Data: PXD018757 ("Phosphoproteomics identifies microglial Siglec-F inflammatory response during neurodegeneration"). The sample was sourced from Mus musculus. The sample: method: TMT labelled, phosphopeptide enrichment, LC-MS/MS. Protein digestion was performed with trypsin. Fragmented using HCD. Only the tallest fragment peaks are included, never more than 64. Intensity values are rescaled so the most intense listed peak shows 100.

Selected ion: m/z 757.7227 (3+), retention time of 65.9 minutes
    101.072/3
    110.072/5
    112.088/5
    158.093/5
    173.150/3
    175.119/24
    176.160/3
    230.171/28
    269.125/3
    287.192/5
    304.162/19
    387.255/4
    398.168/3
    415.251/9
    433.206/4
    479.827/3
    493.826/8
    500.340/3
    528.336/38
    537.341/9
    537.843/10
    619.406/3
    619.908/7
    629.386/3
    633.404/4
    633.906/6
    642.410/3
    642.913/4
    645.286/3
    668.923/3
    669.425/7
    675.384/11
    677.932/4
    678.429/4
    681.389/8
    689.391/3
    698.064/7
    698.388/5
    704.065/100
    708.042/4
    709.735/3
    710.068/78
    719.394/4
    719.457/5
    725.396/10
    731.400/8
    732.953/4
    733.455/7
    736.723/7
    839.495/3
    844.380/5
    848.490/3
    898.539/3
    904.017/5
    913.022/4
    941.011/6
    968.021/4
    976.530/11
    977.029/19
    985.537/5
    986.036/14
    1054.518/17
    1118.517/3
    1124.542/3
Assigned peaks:
* 175.119 = y1 +R
* 304.162 = y2 +E
* 433.206 = y3 +E
* 1118.517 = y9
* 287.192 = b1 +[+229.1629]-G
* 415.251 = b2 +Q
* 528.336 = b3 +L
* 629.386 = b4 +T
* 493.826 = b5(2+) +K[+229.1629]
* 158.093 = y1-17
* 645.286 = y5-64
* 844.380 = y7-64
* 1054.518 = y9-64
* 633.404 = b8-98(2+)
* 668.923 = b9-98(2+)
* 732.953 = b10-98(2+)
* 387.255 = a2
* 500.340 = a3
* 101.072 = Q immonium
* 112.088 = R-17 immonium
* 230.171 = whole tag
* 733.455 = b10-98(2+) isotope
Best hit: [+229.1629]-GQLTK[+229.1629]S[+79.9663]PLAQM[+15.9949]EEER (confidence 99%)
Modified residues: a TMT 6/10/11-plex tag on the N-terminus, a TMT 6/10/11-plex tag on K5, phosphorylation on S6 and oxidation on M11
Calculated monoisotopic mass: 2270.1383 Da
Error: +3.5 ppm
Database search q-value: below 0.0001
Protein: Septin-7 (Septin7, O55131)
Location: 328-342
Protein's organism: Mus musculus